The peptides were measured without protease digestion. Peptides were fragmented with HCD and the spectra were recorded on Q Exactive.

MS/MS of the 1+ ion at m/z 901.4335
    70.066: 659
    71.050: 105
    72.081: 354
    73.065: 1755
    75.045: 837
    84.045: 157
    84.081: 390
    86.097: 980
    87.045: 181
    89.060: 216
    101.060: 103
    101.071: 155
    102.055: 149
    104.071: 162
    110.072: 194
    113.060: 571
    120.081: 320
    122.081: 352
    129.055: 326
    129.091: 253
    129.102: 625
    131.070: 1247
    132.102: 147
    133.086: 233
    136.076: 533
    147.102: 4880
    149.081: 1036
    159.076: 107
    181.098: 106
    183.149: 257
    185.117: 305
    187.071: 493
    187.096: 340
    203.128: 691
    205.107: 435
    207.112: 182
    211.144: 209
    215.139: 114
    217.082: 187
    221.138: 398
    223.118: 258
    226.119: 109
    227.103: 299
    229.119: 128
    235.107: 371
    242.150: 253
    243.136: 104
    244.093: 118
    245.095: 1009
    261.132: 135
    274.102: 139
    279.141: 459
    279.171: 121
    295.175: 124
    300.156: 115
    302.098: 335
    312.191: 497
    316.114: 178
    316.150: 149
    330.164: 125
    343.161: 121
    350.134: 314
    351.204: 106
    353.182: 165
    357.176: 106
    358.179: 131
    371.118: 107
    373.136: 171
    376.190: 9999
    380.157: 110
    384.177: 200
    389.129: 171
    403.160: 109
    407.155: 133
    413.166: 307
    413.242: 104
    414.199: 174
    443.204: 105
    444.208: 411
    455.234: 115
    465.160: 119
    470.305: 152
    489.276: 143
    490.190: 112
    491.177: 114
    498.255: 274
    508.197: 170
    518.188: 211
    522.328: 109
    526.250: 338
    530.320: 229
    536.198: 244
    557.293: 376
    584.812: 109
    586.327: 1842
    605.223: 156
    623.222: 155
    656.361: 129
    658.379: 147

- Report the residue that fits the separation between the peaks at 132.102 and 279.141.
  A difference of 147.039 is observed; it matches methionine (M) with oxidation, residue mass 147.035.

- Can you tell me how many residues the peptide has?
  Residues: 8.

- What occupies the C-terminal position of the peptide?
  L/I, leucine or isoleucine.

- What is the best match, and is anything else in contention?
  GEEPLPM(+15.99)L (high)

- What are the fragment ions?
  immonium P	70.066
immonium E-H2O	84.045
immonium L/I	86.097
immonium E	102.055
y1	132.102
a2	159.076
b2	187.071
y2-CH4SO	215.139
y2	279.141
y3-CH4SO	312.191
b3	316.114
y3-H2O	358.179
y3	376.190
b4	413.166
internal PLPM(+15.99)	455.234
y4	489.276
a5	498.255
y5-CH4SO	522.328
b5	526.250
y5	586.327

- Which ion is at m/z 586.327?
  The peak at m/z 586.327 is the ion y5, which here means the last 5 residues (PLPML), charge 1+.

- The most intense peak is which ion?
  At m/z 376.190: y3, corresponding to the last 3 residues (PML), charge 1+.